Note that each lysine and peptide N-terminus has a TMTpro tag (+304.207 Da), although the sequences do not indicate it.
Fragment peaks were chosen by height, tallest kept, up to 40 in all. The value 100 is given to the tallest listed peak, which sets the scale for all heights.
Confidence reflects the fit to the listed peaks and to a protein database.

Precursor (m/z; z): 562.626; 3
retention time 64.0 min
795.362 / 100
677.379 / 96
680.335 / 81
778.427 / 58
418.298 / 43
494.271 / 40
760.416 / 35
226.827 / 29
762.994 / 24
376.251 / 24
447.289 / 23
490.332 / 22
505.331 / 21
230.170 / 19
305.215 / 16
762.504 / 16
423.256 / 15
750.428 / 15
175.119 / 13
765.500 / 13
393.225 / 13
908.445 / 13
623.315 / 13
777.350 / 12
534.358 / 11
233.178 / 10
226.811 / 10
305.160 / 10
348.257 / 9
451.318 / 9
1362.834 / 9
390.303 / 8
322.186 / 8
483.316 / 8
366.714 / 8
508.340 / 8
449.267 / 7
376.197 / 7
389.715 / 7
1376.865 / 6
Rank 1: LSGDTLDGETAFR [99%]
Mods: only the fixed ones
Calculated mass: 1684.8593 Da
Cleavages seen: 11 of 12
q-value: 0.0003
Measured neutral mass: 1684.856 Da
Residues whose order the peaks leave open: G3-D4
Fragment ions: 795.362 y7 | 677.379 b4 | 680.335 y6 | 778.427 b5 | 418.298 b1 | 494.271 y4 | 760.416 b5-H2O | 505.331 b2 | 305.215 cleaved tag | 750.428 a5 | 175.119 y1 | 393.225 y3 | 908.445 y8 | 623.315 y5 | 777.350 y7-H2O | 534.358 a3 | 305.160 y2-NH3 | 390.303 a1 | 322.186 y2 | 376.197 y3-NH3

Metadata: The proteins underwent trypsin digestion. Analysis was carried out on Orbitrap Fusion Lumos.